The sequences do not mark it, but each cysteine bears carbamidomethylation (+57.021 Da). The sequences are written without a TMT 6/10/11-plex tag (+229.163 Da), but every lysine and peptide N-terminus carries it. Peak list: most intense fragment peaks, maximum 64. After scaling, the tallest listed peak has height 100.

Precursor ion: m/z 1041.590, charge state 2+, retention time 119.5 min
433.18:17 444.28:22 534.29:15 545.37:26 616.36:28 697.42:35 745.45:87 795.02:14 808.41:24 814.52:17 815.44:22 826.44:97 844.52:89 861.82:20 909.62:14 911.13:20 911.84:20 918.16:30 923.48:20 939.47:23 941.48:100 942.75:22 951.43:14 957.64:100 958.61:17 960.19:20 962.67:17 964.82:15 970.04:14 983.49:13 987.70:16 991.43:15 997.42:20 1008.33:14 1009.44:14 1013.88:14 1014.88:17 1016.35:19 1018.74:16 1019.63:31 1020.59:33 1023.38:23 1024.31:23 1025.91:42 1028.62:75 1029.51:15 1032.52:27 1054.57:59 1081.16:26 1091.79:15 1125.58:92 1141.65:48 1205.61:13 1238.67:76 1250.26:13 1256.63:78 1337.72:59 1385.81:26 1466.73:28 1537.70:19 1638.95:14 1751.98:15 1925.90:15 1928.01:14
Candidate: TITAEVLAIDEYTGK
Probability correct: 99%
Formula: C88[13C]8H158N18[15N]2O30
Monoisotopic mass: 2081.1662 Da
Intensity explained: 67%
Bond coverage: 13 of 14
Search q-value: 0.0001
Protein's organism: Homo sapiens
Observed mass: 2081.165 Da
Order not shown by the fragments: G14-K15
Labelled peaks: 433.18 y2 | 444.28 b2 | 534.29 y3 | 545.37 b3 | 616.36 b4 | 697.42 y4 | 745.45 b5 | 808.41 y5-H2O | 826.44 y5 | 844.52 b6 | 923.48 y6-H2O | 939.47 b7-H2O | 941.48 y6 | 957.64 b7 | 958.61 b7 isotope | 1028.62 b8 | 1029.51 b8 isotope | 1032.52 precursor-H2O++ | 1054.57 y7 | 1125.58 y8 | 1141.65 b9 | 1238.67 y9 | 1256.63 b10 | 1337.72 y10 | 1385.81 b11 | 1466.73 y11 | 1537.70 y12 | 1638.95 y13 | 1751.98 y14

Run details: Sample origin: Homo sapiens. Conditions of this sample: fraction: 5. Proteins were cut into peptides with trypsin. Instrument: Orbitrap Fusion Lumos; fragmentation: CID. Fragment tolerance: 0.5 m/z.